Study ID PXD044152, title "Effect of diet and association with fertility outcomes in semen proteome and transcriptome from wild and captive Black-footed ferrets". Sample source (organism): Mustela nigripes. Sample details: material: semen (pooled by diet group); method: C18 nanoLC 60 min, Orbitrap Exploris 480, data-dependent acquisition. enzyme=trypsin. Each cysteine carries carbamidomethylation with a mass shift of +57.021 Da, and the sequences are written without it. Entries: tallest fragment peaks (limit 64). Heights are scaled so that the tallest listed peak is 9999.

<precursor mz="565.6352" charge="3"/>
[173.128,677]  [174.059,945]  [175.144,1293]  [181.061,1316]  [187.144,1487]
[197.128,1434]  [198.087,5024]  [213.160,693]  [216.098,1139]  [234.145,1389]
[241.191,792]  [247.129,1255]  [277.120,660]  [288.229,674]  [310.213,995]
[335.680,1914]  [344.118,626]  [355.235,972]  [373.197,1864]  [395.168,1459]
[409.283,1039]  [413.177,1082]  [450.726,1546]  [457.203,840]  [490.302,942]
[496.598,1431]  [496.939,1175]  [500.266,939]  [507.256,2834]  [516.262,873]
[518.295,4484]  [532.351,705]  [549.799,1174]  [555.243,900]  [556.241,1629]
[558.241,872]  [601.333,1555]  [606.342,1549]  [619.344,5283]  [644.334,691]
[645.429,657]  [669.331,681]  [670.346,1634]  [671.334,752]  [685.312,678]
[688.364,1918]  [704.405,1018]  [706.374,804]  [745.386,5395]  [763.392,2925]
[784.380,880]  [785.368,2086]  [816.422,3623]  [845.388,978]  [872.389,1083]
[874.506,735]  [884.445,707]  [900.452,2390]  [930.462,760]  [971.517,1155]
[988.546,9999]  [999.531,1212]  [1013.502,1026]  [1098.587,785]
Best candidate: [+42.0106]-MNPVIVVHGGGASSISK (confidence 99%)
Mods: acetylation on the N-terminus
Precursor mass error: +1.0 ppm
Matched intensity: 35%
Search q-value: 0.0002
Protein: Isoaspartyl peptidase/L-asparaginase (ASRGL1, A0A8U0T3E7)
Position in protein: 1-17
Neutral mass: 1693.884 Da
Stretches of unproven order: P3-V4, G10-I15, S16-K17
Interpreted peaks:
745.386 y9-H2O
198.087 internal-GAS-H2O
763.392 y9
900.452 y10
688.364 y8-H2O
373.197 y9-H2O 2+
606.342 y13 2+
450.726 y10 2+
234.145 y2
999.531 y11
549.799 y12 2+
971.517 b9-H2O
216.098 internal-GAS
409.283 internal-PVIV
704.405 y15 2+
310.213 internal-PVI
174.059 b1
500.266 y11 2+
706.374 y8
1098.587 y12